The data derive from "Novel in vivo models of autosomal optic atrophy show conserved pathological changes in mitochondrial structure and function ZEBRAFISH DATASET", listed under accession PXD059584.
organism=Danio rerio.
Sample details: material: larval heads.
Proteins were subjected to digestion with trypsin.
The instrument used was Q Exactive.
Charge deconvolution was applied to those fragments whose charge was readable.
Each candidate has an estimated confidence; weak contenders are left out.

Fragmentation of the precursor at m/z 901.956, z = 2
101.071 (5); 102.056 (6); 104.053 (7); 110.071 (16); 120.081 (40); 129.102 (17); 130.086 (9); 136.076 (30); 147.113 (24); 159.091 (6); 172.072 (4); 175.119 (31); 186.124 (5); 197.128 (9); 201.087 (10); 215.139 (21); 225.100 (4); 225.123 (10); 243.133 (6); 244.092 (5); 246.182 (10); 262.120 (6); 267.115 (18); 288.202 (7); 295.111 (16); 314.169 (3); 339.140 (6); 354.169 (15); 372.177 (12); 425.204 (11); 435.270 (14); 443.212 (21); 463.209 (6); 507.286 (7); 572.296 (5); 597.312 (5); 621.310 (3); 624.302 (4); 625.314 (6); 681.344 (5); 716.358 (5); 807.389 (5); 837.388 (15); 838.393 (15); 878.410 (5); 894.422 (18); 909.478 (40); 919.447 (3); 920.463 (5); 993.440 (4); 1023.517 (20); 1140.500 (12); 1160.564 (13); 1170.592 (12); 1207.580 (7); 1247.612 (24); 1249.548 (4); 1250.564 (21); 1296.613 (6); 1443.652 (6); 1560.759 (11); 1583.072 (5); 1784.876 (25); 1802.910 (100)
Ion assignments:
y1: 147.113
y2: 246.182
y4: 507.286
y8: 909.478
y9: 1023.517
y10: 1160.564
y11: 1247.612
y11(2+): 624.302
y13(2+): 716.358
y14: 1560.759
b2: 243.133
b3: 372.177
b4: 443.212
b8: 894.422
b12: 1296.613
b13: 1443.652
y1-H2O: 129.102
y1-NH3: 130.086
b2-H2O: 225.123
b3-H2O: 354.169
b4-H2O: 425.204
b6-H2O: 625.314
b11-H2O: 1207.580
a1: 102.056
a2: 215.139
int EA: 201.087
int IEA: 314.169
int SHN: 339.140
imm(H): 110.071
imm(F): 120.081
ID: EIEAISHNPSFAFNVK
Confidence in the match: 99%
Modified residues: none; Share of listed intensity explained: 49%; Bond coverage: 11 of 15; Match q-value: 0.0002; From protein: Uncharacterized protein col6a3 isoform X1 (col6a3, A0AC58GGD6); Neutral mass: 1801.897 Da